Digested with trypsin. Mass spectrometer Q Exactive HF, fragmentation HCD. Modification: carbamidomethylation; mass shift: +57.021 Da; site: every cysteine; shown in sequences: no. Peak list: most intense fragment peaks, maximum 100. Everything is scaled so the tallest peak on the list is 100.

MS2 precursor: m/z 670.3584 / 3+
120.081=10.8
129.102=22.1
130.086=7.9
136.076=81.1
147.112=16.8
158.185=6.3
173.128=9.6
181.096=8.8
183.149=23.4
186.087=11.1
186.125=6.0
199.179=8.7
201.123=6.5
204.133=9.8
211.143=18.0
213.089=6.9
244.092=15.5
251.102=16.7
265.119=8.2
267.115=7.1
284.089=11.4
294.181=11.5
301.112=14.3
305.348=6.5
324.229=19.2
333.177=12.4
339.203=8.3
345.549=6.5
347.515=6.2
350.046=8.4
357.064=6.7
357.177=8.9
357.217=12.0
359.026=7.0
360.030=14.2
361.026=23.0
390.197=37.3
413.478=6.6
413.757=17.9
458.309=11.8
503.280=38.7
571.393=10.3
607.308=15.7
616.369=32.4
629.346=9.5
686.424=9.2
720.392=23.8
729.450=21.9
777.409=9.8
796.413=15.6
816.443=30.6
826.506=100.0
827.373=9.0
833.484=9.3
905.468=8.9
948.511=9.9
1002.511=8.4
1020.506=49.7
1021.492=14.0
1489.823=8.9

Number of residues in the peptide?
Peptide length = 18 residues.

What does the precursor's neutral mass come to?
2008.053 Da, obtained as 3 × (m/z − 1.00728).

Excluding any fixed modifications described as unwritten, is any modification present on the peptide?
No, nothing to report.

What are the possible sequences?
KVESYLGQDYPLIIGGEK
Reliability: near certain, 99%

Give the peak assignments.
y(1)-H2O = 129.102; y(1)-NH3 = 130.086; Imm-Y = 136.076; y(1) = 147.112; internal GQ = 186.087; b(2)-NH3 = 211.143; internal QD = 244.092; internal SY = 251.102; internal GQD = 301.112; internal PLI = 324.229; y(3) = 333.177; b(3)-H2O = 339.203; internal IGGE = 357.177; b(3) = 357.217; y(4) = 390.197; y(8)++ = 413.757; y(5) = 503.280; b(5) = 607.308; y(6) = 616.369; b(6) = 720.392; y(7) = 729.450; b(7) = 777.409; y(8) = 826.506; b(8) = 905.468; b(9) = 1020.506

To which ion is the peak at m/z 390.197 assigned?
The signal at m/z 390.197 corresponds to y(4), namely the last 4 residues (GGEK), charge 1+.

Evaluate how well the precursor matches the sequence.
Computed m/z 670.3578, giving +0.8 ppm error.

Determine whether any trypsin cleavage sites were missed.
Yes; the enzyme missed 1, after K1.

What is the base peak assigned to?
Ion: y(8). m/z: 826.506. Corresponds to the last 8 residues (PLIIGGEK), charge 1+.